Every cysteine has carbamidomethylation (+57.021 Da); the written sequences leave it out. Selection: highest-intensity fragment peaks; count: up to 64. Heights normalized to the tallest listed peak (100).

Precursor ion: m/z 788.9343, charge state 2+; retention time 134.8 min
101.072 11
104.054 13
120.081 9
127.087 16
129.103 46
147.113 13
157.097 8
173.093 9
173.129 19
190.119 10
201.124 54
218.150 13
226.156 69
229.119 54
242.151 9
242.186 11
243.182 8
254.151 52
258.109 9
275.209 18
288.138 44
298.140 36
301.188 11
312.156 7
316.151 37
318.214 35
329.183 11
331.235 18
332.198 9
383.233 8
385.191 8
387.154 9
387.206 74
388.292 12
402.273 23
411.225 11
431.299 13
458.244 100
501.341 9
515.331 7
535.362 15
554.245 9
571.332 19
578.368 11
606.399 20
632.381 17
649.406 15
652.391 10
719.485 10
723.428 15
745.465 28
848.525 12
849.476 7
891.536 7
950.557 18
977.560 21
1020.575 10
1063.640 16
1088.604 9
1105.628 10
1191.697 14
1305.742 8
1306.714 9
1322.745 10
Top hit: no peptide assigned

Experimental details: Biological source: Homo sapiens. The sample: material: brain tumor tissue; clinical group: meningioma. Cleaved with trypsin. Mass spectrometer: Q Exactive. Fragmentation method: HCD.